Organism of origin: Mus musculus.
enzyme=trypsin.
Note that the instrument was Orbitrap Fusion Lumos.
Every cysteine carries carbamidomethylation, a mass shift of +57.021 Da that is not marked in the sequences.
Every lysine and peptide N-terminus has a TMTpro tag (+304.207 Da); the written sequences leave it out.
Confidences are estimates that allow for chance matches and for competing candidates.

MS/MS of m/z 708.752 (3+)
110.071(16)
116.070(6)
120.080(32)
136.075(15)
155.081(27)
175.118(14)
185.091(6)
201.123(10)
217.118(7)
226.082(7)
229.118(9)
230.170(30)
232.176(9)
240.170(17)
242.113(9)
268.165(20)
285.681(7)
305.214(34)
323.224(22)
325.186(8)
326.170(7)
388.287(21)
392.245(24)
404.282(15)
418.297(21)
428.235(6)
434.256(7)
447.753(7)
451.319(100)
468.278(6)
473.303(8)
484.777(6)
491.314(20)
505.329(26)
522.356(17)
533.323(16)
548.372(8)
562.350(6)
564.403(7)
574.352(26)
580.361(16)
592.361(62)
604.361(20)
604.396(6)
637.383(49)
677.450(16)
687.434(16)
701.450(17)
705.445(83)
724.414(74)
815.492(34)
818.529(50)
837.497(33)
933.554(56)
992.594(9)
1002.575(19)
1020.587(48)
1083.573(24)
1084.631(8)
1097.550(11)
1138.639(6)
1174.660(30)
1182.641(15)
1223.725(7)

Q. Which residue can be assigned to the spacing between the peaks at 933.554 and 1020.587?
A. Difference 87.033, in line with serine (S) (residue mass 87.032).

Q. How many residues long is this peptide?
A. It has 15 residues.

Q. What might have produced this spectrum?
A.
1. SISIIDSPGILSGEK [99%]

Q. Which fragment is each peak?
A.
451.319 y1 +K
580.361 y2 +E
637.383 y3 +G
724.414 y4 +S
837.497 y5 +L
392.245 b1 +S
505.329 b2 +I
592.361 b3 +S
705.445 b4 +I
818.529 b5 +I
933.554 b6 +D
1020.587 b7 +S
1174.660 b9 +PG
562.350 y2-H2O
574.352 b3-H2O
687.434 b4-H2O
1002.575 b7-H2O
677.450 a4
992.594 a7
155.081 int(PG)
185.091 int(SP)
201.123 int(IS)
229.118 int(ID)
242.113 int(SPG)
268.165 int(PGI)
468.278 int(PGILS)
305.214 whole tag

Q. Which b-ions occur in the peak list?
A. b1, b2, b3, b4, b5, b6, b7 and b9.

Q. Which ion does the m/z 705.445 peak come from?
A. The signal at m/z 705.445 corresponds to b4, namely the first 4 residues (SISI), charge 1+.

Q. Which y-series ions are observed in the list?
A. y1, y2, y3, y4 and y5.